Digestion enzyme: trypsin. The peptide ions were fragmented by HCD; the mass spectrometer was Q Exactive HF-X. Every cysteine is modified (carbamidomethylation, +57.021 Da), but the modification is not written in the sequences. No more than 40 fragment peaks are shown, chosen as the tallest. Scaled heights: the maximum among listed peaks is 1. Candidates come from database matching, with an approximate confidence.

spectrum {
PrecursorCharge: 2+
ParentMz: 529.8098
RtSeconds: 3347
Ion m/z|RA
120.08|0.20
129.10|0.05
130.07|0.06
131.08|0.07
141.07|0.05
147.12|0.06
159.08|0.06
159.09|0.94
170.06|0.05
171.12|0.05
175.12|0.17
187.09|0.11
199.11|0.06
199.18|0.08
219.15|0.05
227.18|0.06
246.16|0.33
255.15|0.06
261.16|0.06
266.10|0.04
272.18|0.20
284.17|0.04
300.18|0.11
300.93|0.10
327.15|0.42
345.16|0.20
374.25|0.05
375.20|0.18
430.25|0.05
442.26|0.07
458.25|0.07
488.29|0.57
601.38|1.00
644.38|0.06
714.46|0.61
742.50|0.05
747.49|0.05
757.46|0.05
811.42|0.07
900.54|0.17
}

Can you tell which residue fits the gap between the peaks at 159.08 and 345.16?
Gap of 186.08 observed, consistent with residue mass 186.08 for tryptophan (W).

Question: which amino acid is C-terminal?
Arginine, R.

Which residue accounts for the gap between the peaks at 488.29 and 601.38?
The residue matching the gap of 113.09 is leucine or isoleucine (L/I), residue mass 113.08.

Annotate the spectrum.
y1 at 175.12, y2 at 246.16, y3 at 375.20, y4 at 488.29, y5 at 601.38, y6 at 714.46, y7 at 900.54, b2 at 159.08, b3 at 345.16, b4 at 458.25, y7-NH3++ at 442.26, b2-H2O at 141.07, b3-H2O at 327.15, a2 at 131.08, a4 at 430.25, internal-LL-CO at 199.18, internal-LL at 227.18, internal-WL-CO at 272.18, internal-WL at 300.18, imm W at 159.09

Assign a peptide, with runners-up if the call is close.
1. GTWLLLEAR | 99%

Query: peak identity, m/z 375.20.
The identity of the m/z 375.20 peak is y3: the last 3 residues (EAR), charge 1+.

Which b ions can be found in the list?
b2, b3 and b4.

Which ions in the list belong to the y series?
y1, y2, y3, y4, y5, y6 and y7.

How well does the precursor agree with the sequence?
From the calculated m/z, 529.8033, an error of +12.3 ppm follows.